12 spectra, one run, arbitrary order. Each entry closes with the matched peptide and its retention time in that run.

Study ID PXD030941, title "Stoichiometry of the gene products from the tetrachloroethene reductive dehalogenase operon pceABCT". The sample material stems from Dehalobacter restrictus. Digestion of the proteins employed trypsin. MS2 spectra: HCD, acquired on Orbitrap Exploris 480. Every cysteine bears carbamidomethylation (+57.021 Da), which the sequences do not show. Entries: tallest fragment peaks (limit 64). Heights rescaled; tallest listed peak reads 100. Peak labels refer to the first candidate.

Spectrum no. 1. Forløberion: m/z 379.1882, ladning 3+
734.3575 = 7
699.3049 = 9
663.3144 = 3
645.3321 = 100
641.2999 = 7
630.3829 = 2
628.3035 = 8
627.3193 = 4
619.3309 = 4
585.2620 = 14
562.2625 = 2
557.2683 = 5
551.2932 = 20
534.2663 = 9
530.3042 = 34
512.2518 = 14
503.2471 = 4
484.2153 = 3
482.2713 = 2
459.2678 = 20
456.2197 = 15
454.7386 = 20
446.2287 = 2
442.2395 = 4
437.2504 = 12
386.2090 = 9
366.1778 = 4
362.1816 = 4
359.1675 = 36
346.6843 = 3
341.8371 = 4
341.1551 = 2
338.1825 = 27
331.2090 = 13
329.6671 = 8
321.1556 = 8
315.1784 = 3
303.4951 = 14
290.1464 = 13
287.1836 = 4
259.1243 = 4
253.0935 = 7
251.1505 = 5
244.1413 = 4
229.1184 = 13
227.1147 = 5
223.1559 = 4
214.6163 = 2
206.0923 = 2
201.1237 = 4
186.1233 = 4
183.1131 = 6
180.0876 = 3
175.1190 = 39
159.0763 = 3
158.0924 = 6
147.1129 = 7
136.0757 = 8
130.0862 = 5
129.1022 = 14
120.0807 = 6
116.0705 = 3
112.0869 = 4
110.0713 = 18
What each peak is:
- 175.12: y1 +R
- 338.18: y2 +Y
- 437.25: y3 +V
- 551.29: y4 +N
- 244.14: b2 +SR
- 359.17: b3 +D
- 180.09: b3++
- 456.22: b4 +P
- 585.26: b5 +E
- 699.30: b6 +N
- 158.09: y1-NH3
- 321.16: y2-NH3
- 534.27: y4-NH3
- 663.31: y5-NH3
- 227.11: b2-NH3
- 341.16: b3-H2O
- 557.27: a5
- 112.09: R-NH3 immonium
- 136.08: Y immonium
ID: SRDPENVYR (high)
Retention time: 34.6 min

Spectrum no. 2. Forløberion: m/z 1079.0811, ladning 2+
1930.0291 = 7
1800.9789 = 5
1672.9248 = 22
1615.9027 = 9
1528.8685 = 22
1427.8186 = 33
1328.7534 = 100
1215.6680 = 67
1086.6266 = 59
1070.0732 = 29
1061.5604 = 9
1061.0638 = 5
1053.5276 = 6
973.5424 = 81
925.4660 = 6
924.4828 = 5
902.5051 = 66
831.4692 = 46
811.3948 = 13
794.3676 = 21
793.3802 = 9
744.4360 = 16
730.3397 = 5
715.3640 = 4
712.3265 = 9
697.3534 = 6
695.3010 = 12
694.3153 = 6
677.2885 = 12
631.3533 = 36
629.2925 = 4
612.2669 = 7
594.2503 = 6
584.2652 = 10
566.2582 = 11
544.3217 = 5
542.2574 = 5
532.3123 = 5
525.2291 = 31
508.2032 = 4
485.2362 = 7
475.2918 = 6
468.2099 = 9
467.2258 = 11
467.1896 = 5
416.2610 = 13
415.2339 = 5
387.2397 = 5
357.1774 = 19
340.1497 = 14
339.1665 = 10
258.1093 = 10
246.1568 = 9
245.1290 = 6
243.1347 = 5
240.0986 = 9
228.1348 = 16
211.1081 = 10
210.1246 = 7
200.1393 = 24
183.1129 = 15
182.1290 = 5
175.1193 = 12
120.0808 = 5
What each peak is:
- 175.12: y1 +R
- 246.16: y2 +A
- 416.26: y4 +GL
- 544.32: y5 +Q
- 631.35: y6 +S
- 744.44: y7 +I
- 831.47: y8 +S
- 902.51: y9 +A
- 973.54: y10 +A
- 1086.63: y11 +L
- 1215.67: y12 +E
- 1328.75: y13 +L
- 1427.82: y14 +V
- 1528.87: y15 +T
- 1615.90: y16 +S
- 1672.92: y17 +G
- 1800.98: y18 +Q
- 1930.03: y19 +E
- 228.13: b2 +QV
- 357.18: b3 +E
- 485.24: b4 +Q
- 542.26: b5 +G
- 629.29: b6 +S
- 730.34: b7 +T
- 210.12: b2-H2O
- 211.11: b2-NH3
- 339.17: b3-H2O
- 340.15: b3-NH3
- 467.23: b4-H2O
- 468.21: b4-NH3
- 525.23: b5-NH3
- 612.27: b6-NH3
- 712.33: b7-H2O
- 811.39: b8-H2O
- 924.48: b9-H2O
- 925.47: b9-NH3
- 1053.53: b10-H2O
- 200.14: a2
- 1070.07: prec-H2O++
- 240.10: EQ-H2O internal
- 243.13: LE internal
- 258.11: EQ internal
ID: QVEQGSTVLELAASISQGLAR (high)
Retention time: 76.1 min

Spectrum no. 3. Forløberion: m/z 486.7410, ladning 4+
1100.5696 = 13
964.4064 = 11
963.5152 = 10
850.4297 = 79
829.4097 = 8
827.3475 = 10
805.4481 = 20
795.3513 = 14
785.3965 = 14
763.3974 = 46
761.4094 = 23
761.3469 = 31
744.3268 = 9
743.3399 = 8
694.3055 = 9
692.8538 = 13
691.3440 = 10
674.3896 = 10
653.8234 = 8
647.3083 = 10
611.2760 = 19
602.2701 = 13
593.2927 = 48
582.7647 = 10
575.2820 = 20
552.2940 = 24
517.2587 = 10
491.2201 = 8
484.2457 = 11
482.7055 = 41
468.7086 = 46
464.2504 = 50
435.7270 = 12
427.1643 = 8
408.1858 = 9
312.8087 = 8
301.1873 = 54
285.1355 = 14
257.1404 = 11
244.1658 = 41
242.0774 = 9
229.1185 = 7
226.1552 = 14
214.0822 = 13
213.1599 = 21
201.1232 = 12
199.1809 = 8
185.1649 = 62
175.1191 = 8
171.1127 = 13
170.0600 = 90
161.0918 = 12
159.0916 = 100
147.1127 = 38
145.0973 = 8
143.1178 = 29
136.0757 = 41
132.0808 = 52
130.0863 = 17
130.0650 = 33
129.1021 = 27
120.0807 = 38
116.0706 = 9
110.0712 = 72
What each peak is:
- 147.11: y1 +K
- 244.17: y2 +P
- 301.19: y3 +G
- 464.25: y4 +Y
- 593.29: y5 +E
- 763.40: y7 +GI
- 850.43: y8 +S
- 963.52: y9 +I
- 1100.57: y10 +H
- 692.85: y12++ +HF
- 785.40: y14++ +NA
- 491.22: b8++
- 129.10: y1-H2O
- 130.09: y1-NH3
- 226.16: y2-H2O
- 575.28: y5-H2O
- 827.35: b7-NH3
- 964.41: b8-NH3
- 482.71: b8-NH3++
- 582.76: b10-NH3++
- 611.28: b11-NH3++
- 143.12: GI-CO internal
- 171.11: GI internal
- 201.12: IS internal
- 257.14: HF-CO internal
- 285.14: HF internal
- 110.07: H immonium
- 120.08: F immonium
- 136.08: Y immonium
- 159.09: W immonium
ID: WTSNAHFHISGIEYGPK (high)
Retention time: 54.8 min

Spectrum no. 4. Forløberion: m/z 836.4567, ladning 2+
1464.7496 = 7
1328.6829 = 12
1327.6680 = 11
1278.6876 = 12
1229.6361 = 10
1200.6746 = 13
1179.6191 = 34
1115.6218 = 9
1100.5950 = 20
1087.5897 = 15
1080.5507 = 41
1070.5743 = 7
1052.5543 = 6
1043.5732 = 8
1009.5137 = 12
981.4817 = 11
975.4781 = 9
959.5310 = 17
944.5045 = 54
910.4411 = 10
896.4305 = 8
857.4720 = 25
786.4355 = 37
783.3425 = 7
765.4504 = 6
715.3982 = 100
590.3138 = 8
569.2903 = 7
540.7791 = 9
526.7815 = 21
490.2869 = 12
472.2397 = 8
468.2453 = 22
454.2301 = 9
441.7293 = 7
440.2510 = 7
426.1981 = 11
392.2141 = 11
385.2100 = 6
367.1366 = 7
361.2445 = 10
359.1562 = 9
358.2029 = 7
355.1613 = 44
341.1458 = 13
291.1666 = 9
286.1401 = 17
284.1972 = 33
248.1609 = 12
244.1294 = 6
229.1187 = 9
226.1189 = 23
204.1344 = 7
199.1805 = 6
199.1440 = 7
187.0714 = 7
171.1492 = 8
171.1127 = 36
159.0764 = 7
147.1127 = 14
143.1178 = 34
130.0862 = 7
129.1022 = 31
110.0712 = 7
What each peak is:
- 147.11: y1 +K
- 204.13: y2 +G
- 291.17: y3 +S
- 392.21: y4 +T
- 765.45: y7 +FLL
- 959.53: y9 +GH
- 1087.59: y10 +Q
- 1200.67: y11 +L
- 359.16: b4
- 472.24: b5 +L
- 129.10: y1-H2O
- 130.09: y1-NH3
- 341.15: b4-H2O
- 110.07: H immonium
ID: ETGALLQGHFLLTSGK (high)
Likely co-fragmented peptide: AVLLM[+15.9949]AGDHGVVVEGVSAAPQEITK (3+, m/z 836.44): b2 171.11, y2 248.16, b3 284.20, y3 361.24, y4 490.29, y6 715.40, y7 786.44, y8 857.47, y9 944.50, b10 981.48, y10 1043.57, b11 1080.55, y11 1100.60, b12 1179.62, y12 1229.64, b13 1278.69, b15 1464.75
Retention time: 61.0 min

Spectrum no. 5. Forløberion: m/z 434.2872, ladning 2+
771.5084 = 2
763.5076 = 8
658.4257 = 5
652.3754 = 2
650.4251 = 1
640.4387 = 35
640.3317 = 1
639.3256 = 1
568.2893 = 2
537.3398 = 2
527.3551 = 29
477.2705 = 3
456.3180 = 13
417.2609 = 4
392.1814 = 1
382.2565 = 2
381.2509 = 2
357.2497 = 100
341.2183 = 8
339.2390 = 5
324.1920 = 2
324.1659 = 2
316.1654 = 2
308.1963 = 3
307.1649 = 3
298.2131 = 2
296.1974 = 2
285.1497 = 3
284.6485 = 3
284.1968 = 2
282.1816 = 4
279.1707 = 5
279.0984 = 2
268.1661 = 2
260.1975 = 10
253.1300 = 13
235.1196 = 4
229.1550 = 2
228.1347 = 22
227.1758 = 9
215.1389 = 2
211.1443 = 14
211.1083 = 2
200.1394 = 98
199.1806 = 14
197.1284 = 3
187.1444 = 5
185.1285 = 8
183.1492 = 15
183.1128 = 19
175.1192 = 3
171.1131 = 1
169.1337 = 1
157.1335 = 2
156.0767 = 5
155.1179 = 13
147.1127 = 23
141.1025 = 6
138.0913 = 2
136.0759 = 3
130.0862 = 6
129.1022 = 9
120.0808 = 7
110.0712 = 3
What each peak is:
- 147.11: y1 +K
- 260.20: y2 +L
- 357.25: y3 +P
- 456.32: y4 +V
- 527.36: y5 +A
- 640.44: y6 +I
- 228.13: b2 +NL
- 341.22: b3 +I
- 129.10: y1-H2O
- 130.09: y1-NH3
- 339.24: y3-H2O
- 211.11: b2-NH3
- 324.19: b3-NH3
- 200.14: a2
- 157.13: IA-CO internal
- 169.13: VP-CO internal
- 171.11: AV internal
- 183.15: PL-CO internal
- 185.13: IA internal
- 197.13: VP internal
- 199.18: LI-CO internal
- 211.14: PL internal
- 227.18: LI internal
- 268.17: AVP internal
- 284.20: IAV internal
- 298.21: LIA internal
- 381.25: IAVP internal
ID: NLIAVPLK (high)
Retention time: 59.1 min

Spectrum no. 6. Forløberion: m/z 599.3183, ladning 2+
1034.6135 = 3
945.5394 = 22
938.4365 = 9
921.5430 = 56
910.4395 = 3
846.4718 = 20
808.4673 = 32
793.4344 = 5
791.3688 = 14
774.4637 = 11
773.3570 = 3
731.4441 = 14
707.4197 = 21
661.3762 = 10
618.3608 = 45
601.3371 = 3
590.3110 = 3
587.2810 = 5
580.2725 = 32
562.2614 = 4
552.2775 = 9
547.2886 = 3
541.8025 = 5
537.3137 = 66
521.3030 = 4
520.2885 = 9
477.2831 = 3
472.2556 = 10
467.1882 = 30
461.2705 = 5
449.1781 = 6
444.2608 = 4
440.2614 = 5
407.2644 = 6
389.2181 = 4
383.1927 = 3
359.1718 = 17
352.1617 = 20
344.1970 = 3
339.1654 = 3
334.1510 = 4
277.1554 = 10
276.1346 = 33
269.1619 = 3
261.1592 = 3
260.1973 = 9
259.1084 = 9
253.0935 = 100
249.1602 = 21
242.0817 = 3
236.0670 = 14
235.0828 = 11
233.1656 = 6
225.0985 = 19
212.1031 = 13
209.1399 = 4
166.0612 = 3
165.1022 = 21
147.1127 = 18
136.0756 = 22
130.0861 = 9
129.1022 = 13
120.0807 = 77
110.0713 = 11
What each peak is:
- 147.11: y1 +K
- 260.20: y2 +L
- 407.26: y3 +F
- 521.30: y4 +N
- 618.36: y5 +P
- 731.44: y6 +I
- 846.47: y7 +D
- 945.54: y8 +V
- 541.80: y9++ +H
- 253.09: b2 +DH
- 352.16: b3 +V
- 467.19: b4 +D
- 580.27: b5 +I
- 339.17: b6++ +P
- 791.37: b7 +N
- 938.44: b8 +F
- 129.10: y1-H2O
- 130.09: y1-NH3
- 601.34: y5-NH3
- 235.08: b2-H2O
- 334.15: b3-H2O
- 449.18: b4-H2O
- 562.26: b5-H2O
- 773.36: b7-H2O
- 225.10: a2
- 552.28: a5
- 910.44: a8
- 590.31: prec-H2O++
- 212.10: PN internal
- 233.17: FL-CO internal
- 261.16: FL internal
- 359.17: PNF internal
- 472.26: IPNF internal
- 110.07: H immonium
- 120.08: F immonium
ID: DHVDIPNFLK (high)
Likely co-fragmented peptide: FQLTGIPPAPR (2+, m/z 598.84): b2 276.13, b3 389.22, y4 440.26, y5 537.31, b5 547.29, y7 707.42, y8 808.47
Retention time: 61.2 min

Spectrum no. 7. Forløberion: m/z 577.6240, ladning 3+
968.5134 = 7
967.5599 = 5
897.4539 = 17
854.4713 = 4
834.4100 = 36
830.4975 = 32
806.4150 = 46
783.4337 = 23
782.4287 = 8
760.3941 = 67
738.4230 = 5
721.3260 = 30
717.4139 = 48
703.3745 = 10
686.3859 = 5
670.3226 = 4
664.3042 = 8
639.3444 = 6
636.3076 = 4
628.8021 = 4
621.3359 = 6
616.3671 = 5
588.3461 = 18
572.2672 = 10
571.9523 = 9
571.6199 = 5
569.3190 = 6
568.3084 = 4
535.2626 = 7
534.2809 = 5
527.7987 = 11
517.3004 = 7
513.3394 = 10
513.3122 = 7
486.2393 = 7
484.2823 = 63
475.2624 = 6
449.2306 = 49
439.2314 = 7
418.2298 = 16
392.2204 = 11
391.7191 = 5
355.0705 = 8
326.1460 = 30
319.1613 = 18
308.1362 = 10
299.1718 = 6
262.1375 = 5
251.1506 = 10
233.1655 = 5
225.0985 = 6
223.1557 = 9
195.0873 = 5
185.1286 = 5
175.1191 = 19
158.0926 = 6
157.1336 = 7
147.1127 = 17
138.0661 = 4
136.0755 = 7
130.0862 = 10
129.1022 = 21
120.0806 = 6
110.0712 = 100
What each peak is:
- 175.12: y1 +R
- 475.26: y4 +TQA
- 588.35: y5 +L
- 703.37: y6 +D
- 760.39: y7 +G
- 897.45: y8 +H
- 449.23: y8++
- 534.28: y10++ +GI
- 535.26: b5
- 664.30: b6 +E
- 721.33: b7 +G
- 834.41: b8 +I
- 486.24: b9++ +H
- 572.27: b11++ +GD
- 628.80: b12++ +L
- 158.09: y1-NH3
- 670.32: b13-H2O++
- 636.31: a6
- 806.42: a8
- 571.62: prec-H2O+++
- 571.95: prec-NH3+++
- 195.09: HG internal
- 223.16: IH-CO internal
- 251.15: IH internal
- 110.07: H immonium
- 136.08: Y immonium
ID: RGYSAEGIHGDLTQAR (high)
Likely co-fragmented peptide: TSHITVVVGDK (2+, m/z 578.32): y1 147.11, y2 262.14, y3 319.16, b3 326.15, y4 418.23, b4 439.23, y5 517.30, y6 616.37, b6 639.34, y7 717.41, y8 830.50, y9 967.56
Retention time: 43.3 min

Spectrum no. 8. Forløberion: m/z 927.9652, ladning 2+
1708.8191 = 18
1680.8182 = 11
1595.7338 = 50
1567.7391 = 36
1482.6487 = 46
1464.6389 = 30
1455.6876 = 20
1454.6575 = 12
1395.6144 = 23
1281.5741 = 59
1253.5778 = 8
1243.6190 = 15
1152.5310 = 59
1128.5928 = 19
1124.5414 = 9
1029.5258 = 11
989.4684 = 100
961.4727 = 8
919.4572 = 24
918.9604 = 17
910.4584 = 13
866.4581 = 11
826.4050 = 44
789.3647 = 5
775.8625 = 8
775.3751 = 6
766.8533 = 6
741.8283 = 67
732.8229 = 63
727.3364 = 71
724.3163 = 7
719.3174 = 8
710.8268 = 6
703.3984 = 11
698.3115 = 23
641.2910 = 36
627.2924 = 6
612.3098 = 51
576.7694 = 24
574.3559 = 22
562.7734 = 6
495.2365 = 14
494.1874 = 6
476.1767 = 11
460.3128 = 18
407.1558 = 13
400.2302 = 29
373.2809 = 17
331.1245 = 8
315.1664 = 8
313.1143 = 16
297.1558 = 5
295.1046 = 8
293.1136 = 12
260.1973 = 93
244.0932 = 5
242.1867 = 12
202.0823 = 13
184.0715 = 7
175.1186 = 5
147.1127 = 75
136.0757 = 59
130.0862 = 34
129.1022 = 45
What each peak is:
- 147.11: y1 +K
- 260.20: y2 +I
- 373.28: y3 +I
- 460.31: y4 +S
- 574.36: y5 +N
- 703.40: y6 +E
- 866.46: y7 +Y
- 1029.53: y8 +Y
- 1128.59: y9 +V
- 1243.62: y10 +D
- 1455.69: y12 +PD
- 400.23: b4
- 612.31: b6 +PD
- 727.34: b7 +D
- 826.41: b8 +V
- 989.47: b9 +Y
- 495.24: b9++
- 1152.53: b10 +Y
- 576.77: b10++
- 1281.57: b11 +E
- 641.29: b11++
- 1395.61: b12 +N
- 698.31: b12++
- 1482.65: b13 +S
- 741.83: b13++
- 1595.73: b14 +I
- 1708.82: b15 +I
- 130.09: y1-NH3
- 242.19: y2-H2O
- 1680.82: y14-H2O
- 1464.64: b13-H2O
- 732.82: b13-H2O++
- 789.36: b14-H2O++
- 129.10: a2
- 961.47: a9
- 1124.54: a10
- 1253.58: a11
- 1454.66: a13
- 1567.74: a14
- 918.96: prec-H2O++
- 919.46: prec-NH3++
- 184.07: NS-H2O internal
- 202.08: NS internal
- 244.09: EN internal
- 293.11: YE internal
- 297.16: NSI-H2O internal
- 313.11: ENS-H2O internal
- 315.17: NSI internal
- 331.12: ENS internal
- 407.16: YEN internal
- 494.19: YENS internal
- 136.08: Y immonium
ID: VGSRPDDVYYENSIIK (high)
Retention time: 53.5 min

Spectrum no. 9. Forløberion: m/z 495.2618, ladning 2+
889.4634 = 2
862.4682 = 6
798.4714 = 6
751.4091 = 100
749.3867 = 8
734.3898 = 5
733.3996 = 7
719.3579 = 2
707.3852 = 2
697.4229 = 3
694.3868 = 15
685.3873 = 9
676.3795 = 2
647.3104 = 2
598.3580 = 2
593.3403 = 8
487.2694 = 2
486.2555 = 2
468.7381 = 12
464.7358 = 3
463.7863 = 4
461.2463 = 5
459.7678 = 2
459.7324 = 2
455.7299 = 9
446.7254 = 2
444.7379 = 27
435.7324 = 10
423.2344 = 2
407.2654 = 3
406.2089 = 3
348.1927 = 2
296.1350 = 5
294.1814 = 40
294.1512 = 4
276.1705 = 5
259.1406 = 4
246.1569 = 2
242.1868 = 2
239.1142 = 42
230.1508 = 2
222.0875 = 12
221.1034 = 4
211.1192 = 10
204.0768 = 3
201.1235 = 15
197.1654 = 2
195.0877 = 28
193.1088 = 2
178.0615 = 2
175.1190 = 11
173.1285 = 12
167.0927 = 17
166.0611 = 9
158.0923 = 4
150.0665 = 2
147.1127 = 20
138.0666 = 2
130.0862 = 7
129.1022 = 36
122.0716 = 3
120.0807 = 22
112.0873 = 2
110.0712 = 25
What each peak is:
- 175.12: y1 +R
- 423.23: y3 +FT
- 593.34: y5 +GL
- 694.39: y6 +T
- 751.41: y7 +G
- 444.74: y8++ +H
- 239.11: b2 +TH
- 296.14: b3 +G
- 158.09: y1-NH3
- 259.14: y2-NH3
- 406.21: y3-NH3
- 676.38: y6-H2O
- 733.40: y7-H2O
- 734.39: y7-NH3
- 435.73: y8-H2O++
- 221.10: b2-H2O
- 211.12: a2
- 486.26: prec-H2O++
- 167.09: HG-CO internal
- 195.09: HG internal
- 110.07: H immonium
- 112.09: R-NH3 immonium
- 120.08: F immonium
ID: THGTGLFTR (high)
Likely co-fragmented peptide: KLGGLEVM[+15.9949]K (2+, m/z 495.79): y1 147.11, b2 242.19, b6 598.36, b7 697.42, y7 749.39, y8 862.47
Retention time: 42.1 min

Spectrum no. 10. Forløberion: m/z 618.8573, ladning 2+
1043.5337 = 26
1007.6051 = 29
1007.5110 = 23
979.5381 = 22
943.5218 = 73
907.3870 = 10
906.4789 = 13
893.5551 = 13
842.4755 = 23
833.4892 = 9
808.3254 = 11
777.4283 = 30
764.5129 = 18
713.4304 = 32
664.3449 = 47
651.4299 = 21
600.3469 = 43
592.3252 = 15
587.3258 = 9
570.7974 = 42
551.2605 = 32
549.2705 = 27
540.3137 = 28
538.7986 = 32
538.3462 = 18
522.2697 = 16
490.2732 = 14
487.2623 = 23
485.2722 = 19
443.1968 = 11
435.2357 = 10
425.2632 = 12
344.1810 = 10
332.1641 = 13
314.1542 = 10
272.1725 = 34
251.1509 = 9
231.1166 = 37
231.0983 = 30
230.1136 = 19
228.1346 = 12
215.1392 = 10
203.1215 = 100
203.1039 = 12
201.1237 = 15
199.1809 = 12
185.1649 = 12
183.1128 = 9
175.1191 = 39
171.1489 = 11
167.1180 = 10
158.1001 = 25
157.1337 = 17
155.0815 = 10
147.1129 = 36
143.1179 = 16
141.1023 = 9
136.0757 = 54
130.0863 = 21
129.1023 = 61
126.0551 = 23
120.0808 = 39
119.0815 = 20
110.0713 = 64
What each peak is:
- 175.12: y1 +R
- 425.26: y3 +HL
- 538.35: y4 +L
- 651.43: y5 +L
- 764.51: y6 +L
- 893.56: y7 +E
- 1007.61: y8 +N
- 230.11: b2 +TQ
- 110.07: H immonium
ID: TQNELLLHLR (high)
Retention time: 55.9 min

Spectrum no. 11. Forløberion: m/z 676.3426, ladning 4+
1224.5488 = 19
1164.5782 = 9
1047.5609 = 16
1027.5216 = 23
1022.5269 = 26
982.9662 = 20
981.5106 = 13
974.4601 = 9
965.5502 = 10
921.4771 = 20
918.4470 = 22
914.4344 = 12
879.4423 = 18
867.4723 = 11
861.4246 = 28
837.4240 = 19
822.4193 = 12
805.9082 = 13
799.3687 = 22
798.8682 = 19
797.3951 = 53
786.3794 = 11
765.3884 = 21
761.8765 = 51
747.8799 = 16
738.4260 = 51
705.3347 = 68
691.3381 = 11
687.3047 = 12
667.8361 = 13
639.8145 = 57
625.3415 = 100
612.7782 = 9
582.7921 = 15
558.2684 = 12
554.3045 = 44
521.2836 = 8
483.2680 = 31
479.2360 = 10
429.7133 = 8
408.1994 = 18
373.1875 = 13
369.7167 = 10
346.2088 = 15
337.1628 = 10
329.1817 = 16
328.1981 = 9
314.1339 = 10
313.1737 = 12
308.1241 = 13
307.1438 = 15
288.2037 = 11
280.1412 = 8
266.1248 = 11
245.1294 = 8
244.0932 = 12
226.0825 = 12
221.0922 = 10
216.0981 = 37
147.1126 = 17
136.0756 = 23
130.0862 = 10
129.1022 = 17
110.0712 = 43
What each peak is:
- 147.11: y1 +K
- 346.21: y3 +QA
- 483.27: y4 +H
- 554.30: y5 +A
- 625.34: y6 +A
- 313.17: y6++
- 738.43: y7 +L
- 369.72: y7++
- 867.47: y8 +E
- 981.51: y9 +N
- 221.09: b2 +YG
- 308.12: b3 +S
- 558.27: b5 +LH
- 687.30: b6 +E
- 786.38: b7 +V
- 914.43: b8 +Q
- 1027.52: b9 +I
- 1164.58: b10 +H
- 582.79: b10++
- 639.81: b11++ +N
- 705.33: b12++ +M
- 761.88: b13++ +L
- 797.40: b14++ +A
- 861.42: b15++ +Q
- 918.45: b16++ +N
- 982.97: b17++ +E
- 129.10: y1-H2O
- 130.09: y1-NH3
- 328.20: y3-H2O
- 329.18: y3-NH3
- 974.46: b17-NH3++
- 216.10: NE-CO internal
- 226.08: NE-H2O internal
- 244.09: NE internal
- 245.13: ML internal
- 266.12: HQ internal
- 280.14: AAH internal
- 337.16: AHQ internal
- 408.20: AAHQ internal
- 110.07: H immonium
- 136.08: Y immonium
ID: YGSLHEVQIHNMLAQNELAAHQAK (high)
Retention time: 54.3 min

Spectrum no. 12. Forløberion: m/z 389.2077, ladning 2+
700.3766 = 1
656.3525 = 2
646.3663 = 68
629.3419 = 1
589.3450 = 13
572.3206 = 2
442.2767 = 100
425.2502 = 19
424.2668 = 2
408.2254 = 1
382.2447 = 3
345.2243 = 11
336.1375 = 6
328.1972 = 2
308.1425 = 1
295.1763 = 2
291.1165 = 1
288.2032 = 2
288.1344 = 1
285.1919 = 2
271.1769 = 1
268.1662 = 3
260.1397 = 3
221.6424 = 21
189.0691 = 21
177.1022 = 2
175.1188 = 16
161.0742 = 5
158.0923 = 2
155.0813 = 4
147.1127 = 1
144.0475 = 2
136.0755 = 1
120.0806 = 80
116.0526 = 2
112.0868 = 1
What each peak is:
- 175.12: y1 +R
- 288.20: y2 +L
- 345.22: y3 +G
- 442.28: y4 +P
- 221.64: y4++
- 589.35: y5 +F
- 295.18: y5++
- 646.37: y6 +G
- 189.07: b2 +MG
- 336.14: b3 +F
- 158.09: y1-NH3
- 271.18: y2-NH3
- 328.20: y3-NH3
- 424.27: y4-H2O
- 425.25: y4-NH3
- 572.32: y5-NH3
- 629.34: y6-NH3
- 161.07: a2
- 308.14: a3
- 155.08: PG internal
- 268.17: PGL internal
- 112.09: R-NH3 immonium
- 120.08: F immonium
ID: MGFPGLR (high)
Retention time: 56.9 min